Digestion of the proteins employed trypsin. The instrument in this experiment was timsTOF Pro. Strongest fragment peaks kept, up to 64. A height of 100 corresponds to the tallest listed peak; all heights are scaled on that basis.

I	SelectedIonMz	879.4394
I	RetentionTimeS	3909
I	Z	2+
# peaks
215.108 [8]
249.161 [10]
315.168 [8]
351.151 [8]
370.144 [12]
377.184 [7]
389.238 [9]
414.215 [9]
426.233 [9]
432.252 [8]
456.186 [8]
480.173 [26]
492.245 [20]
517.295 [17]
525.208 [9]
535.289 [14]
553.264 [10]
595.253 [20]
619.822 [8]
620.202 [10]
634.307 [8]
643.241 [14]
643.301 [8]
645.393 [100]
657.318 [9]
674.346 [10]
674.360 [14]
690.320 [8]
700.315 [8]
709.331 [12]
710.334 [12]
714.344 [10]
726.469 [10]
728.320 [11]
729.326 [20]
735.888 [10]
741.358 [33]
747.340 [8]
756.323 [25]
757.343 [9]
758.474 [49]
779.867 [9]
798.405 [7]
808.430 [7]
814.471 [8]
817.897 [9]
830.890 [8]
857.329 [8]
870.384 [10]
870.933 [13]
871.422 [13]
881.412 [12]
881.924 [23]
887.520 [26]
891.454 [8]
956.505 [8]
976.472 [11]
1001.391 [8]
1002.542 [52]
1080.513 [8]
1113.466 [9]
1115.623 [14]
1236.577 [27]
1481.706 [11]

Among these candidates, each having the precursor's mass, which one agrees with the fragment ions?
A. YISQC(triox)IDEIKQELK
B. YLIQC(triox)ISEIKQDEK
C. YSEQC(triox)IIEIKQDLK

Answer: A

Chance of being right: 90%
Marked peaks:
m/z 249.161: a2
m/z 389.238: y3
m/z 480.173: int(ISQC(triox))
m/z 492.245: b4
m/z 517.295: y4
m/z 643.241: b5
m/z 645.393: y5
m/z 728.320: a6
m/z 741.358: y12++
m/z 756.323: b6
m/z 758.474: y6
m/z 887.520: y7
m/z 1002.542: y8
m/z 1113.466: b9
m/z 1115.623: y9
m/z 1481.706: y12